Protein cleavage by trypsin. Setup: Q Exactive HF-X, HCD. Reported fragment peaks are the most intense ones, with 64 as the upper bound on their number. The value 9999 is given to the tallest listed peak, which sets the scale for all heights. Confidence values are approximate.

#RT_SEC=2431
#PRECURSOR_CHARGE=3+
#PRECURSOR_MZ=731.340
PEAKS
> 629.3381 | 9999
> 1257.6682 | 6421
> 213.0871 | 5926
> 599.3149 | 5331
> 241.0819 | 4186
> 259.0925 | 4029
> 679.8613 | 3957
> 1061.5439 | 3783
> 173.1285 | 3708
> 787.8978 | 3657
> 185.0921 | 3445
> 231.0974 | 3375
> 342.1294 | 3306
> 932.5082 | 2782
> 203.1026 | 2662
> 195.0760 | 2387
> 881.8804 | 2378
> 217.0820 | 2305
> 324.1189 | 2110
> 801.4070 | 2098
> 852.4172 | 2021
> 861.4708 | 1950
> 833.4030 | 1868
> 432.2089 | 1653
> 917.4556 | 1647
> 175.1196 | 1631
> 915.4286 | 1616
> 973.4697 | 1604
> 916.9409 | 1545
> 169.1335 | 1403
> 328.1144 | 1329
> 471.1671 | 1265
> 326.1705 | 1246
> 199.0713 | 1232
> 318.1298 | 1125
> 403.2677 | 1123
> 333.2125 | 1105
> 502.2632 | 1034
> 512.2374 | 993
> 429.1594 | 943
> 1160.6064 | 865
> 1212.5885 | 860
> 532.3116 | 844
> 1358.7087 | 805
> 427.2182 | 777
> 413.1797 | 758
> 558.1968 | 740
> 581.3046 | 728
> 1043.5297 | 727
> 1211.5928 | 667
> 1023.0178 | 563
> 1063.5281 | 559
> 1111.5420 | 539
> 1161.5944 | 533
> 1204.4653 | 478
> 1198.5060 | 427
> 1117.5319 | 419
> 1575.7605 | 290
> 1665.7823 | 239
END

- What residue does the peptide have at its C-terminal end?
  K, that is, lysine.

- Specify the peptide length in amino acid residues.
  Its length is 19 residues.

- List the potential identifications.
  - ETEEESETPVEADLTEKQK: 99%

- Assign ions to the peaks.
  ES-H2O internal = 199.0713; a2 = 203.1026; b2-H2O = 213.0871; ES internal = 217.0820; b2 = 231.0974; EE-H2O internal = 241.0819; EE internal = 259.0925; SET internal = 318.1298; PVE internal = 326.1705; b3-H2O = 342.1294; y3 = 403.2677; ETPV internal = 427.2182; b4-H2O = 471.1671; PVEAD internal = 512.2374; y4 = 532.3116; y11^2 = 629.3381; y12^2 = 679.8613; y14^2 = 787.8978; y15^2 = 852.4172; y7 = 861.4708; y16^2 = 916.9409; y8 = 932.5082; y9-H2O = 1043.5297; y9 = 1061.5439; y10 = 1160.6064; y11 = 1257.6682; y12 = 1358.7087

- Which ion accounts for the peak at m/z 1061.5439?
  At m/z 1061.5439: y9, corresponding to the last 9 residues (EADLTEKQK), charge 1+.

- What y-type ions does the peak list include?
  y3, y4, y7, y8, y9, y10, y11, y12, y14, y15 and y16.